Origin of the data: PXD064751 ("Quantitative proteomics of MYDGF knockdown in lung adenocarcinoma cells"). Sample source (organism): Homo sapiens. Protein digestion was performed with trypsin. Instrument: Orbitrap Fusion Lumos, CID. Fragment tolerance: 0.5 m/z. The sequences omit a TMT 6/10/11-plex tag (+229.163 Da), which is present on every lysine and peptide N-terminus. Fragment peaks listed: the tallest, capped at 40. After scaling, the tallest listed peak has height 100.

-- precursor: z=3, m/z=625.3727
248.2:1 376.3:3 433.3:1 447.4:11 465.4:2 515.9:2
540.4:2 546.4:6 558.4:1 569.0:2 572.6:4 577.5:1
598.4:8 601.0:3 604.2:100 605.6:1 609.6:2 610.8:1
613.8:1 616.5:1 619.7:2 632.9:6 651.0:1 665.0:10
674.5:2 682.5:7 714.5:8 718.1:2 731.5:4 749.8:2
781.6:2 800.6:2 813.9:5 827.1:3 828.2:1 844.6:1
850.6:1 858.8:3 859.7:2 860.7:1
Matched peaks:
- 376.3: y1
- 447.4: y2
- 546.4: y3
- 731.5: y5
- 844.6: y6
- 515.9: b7²⁺
- 572.6: b8²⁺
- 601.0: b9²⁺
- 665.0: b10²⁺
Best hit: LRGM(ox)PETLGQVAK
Est. probability: 99%
PTMs: oxidation on M4 | Chemical formula: C76[13C]8H146N20[15N]2O23S | Theoretical neutral mass: 1873.0861 Da | Precursor mass error: +5.4 ppm | Explained intensity: 21% | Source protein: TELO2-interacting protein 2 (TTI2, Q6NXR4) | Location: 75-87 | Observed mass: 1873.096 Da